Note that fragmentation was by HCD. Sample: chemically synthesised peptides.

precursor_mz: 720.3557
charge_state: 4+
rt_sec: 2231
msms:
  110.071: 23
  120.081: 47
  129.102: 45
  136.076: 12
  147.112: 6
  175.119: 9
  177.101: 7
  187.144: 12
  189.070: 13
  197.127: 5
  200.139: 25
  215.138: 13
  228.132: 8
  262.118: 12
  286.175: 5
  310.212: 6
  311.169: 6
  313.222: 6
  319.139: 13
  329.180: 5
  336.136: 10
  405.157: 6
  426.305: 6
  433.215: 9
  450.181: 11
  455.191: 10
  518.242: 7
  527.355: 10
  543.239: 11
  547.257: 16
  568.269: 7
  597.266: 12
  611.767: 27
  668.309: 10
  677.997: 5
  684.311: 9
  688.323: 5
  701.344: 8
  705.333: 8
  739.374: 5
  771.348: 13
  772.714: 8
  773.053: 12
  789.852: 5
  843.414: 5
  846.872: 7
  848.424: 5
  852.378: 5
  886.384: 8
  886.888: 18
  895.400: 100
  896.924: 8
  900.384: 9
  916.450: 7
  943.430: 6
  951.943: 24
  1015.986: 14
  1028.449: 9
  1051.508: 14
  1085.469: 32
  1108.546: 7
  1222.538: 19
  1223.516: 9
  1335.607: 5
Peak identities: y_1 +R (175.119) | y_4 +SGN (433.215) | y_5 +N (547.257) | y_6 +H (684.311) | y_7 +S (771.348) | y_8 +E (900.384) | y_9 +Q (1028.449) | y_10 +G (1085.469) | y_10(2+) (543.239) | y_11 +H (1222.538) | y_11(2+) (611.767) | y_12 +L (1335.607) | y_12(2+) (668.309) | y_14(2+) +NE (789.852) | y_15(2+) +N (846.872) | y_16(2+) +P (895.400) | y_16(3+) (597.266) | y_17(2+) +L (951.943) | y_18(2+) +K (1015.986) | y_19(2+) +A (1051.508) | y_19(3+) (701.344) | y_21(3+) +TL (772.714) | y_25(3+) (916.450) | b_2 +MG (189.070) | b_3 +F (336.136) | b_4 +N (450.181) | b_8 (848.424) | y_16-18(2+) (886.384) | y_16-17(2+) (886.888) | y_17-17(2+) (943.430) | LT-28 internal (187.144) | LT-18 internal (197.127) | AK internal (200.139) | LT internal (215.138) | NL internal (228.132) | FN internal (262.118) | TLA internal (286.175) | NLT-18 internal (311.169) | LAK internal (313.222) | GFN internal (319.139) | NLT internal (329.180) | LAKL internal (426.305) | PNNEL internal (568.269) | PNNELH internal (705.333) | imm. H (110.071) | imm. F (120.081) | y_21(3+)+i (773.053)
Top candidate: MGFNLTLAKLPNNELHGQESHNSGNR - 99%
Mods: none; Formula: C121H192N40O40S; Precursor mass error: -0.1 ppm; Share of listed intensity explained: 81%; Bonds covered: 21 of 25